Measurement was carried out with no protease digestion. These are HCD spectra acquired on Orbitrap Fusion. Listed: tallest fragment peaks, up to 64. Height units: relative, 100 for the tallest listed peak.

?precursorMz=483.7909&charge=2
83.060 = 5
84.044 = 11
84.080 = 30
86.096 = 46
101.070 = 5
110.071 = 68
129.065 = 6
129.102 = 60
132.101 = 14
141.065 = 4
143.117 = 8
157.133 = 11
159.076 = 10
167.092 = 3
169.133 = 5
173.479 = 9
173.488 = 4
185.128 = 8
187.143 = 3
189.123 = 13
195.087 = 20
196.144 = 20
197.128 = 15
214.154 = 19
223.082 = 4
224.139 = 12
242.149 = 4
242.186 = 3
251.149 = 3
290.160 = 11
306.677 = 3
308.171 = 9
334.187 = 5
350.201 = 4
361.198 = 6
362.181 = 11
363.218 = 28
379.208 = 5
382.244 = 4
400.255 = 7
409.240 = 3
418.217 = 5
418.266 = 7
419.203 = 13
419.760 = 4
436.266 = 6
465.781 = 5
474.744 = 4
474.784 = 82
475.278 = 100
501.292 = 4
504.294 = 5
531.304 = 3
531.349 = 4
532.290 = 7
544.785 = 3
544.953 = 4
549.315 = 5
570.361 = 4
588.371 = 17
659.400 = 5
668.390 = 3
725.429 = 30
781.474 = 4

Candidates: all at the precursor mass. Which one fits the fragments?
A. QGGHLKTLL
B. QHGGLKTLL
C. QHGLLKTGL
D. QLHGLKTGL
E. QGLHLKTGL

D.

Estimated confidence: 99%
Peak labels: 475.278 = prec-NH3++; 474.784 = prec-H2O++; 110.071 = immonium H; 86.096 = immonium L/I; 725.429 = y7; 84.080 = immonium K-NH3; 363.218 = y7++; 195.087 = internal HG; 214.154 = a2; 588.371 = y6; 132.101 = y1; 189.123 = y2; 419.203 = b4-NH3; 224.139 = b2-H2O; 362.181 = b3-NH3; 84.044 = immonium Q-NH3; 159.076 = internal TG; 308.171 = internal LHG; 418.266 = y4; 532.290 = b5-NH3; 400.255 = y4-H2O; 361.198 = b3-H2O; 436.266 = internal HGLK; 101.070 = a1; 379.208 = b3; 659.400 = b6-H2O; 418.217 = b4-H2O; 549.315 = b5; 531.349 = y5; 242.149 = b2; 419.760 = y8++; 570.361 = y6-H2O; 141.065 = internal TG-H2O; 167.092 = internal HG-CO; 409.240 = b8-H2O++; 251.149 = internal LH; 531.304 = b5-H2O; 242.186 = internal LK